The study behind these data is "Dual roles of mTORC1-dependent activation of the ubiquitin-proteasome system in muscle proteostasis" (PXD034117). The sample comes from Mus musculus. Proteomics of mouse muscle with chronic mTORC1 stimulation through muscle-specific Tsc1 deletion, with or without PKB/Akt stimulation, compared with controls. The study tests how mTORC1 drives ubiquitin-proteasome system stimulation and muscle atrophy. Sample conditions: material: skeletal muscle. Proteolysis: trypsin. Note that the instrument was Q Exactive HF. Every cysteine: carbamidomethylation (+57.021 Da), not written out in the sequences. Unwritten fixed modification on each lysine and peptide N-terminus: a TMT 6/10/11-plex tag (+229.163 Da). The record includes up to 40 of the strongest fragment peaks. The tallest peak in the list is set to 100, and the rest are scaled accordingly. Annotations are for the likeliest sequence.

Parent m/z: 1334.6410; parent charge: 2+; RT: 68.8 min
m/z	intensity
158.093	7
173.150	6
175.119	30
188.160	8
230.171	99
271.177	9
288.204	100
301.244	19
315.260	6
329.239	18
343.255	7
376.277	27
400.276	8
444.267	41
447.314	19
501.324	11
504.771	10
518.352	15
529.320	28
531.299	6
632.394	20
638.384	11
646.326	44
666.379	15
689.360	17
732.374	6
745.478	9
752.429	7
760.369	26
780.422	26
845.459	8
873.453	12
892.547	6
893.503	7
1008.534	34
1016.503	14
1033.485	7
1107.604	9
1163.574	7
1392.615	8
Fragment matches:
158.093  y1-NH3
175.119  y1
230.171  whole tag
271.177  y2-NH3
288.204  y2
301.244  a1
329.239  b1
444.267  b2
531.299  b3
646.326  b4
689.360  y7
732.374  a5
760.369  b5
845.459  a6
873.453  b6
1016.503  y10
1033.485  b7
1163.574  y11
1392.615  b10
Proposed peptides: {"VDSDNLCTEEIFPTEGAGTDLR": "99%"}
Modifications: only the fixed ones
Formula: C109[13C]4H179N28[15N]O43S
Theoretical neutral mass: 2667.2537 Da
Precursor error: +5.2 ppm
Matched intensity: 62%
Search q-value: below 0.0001
Order not shown by the fragments: T8-E10, P13-E15, G16-D20
Likely also present: LGEHNIDVLEGNEQFINAAK, 2+, precursor 1335.22. Ions: y1 376.277, b2 400.276, y2 447.314, y3 518.352, b3 529.320, y4 632.394, b4 666.379, y5 745.478, b5 780.422, y6 892.547, b6 893.503, b7 1008.534, b8 1107.604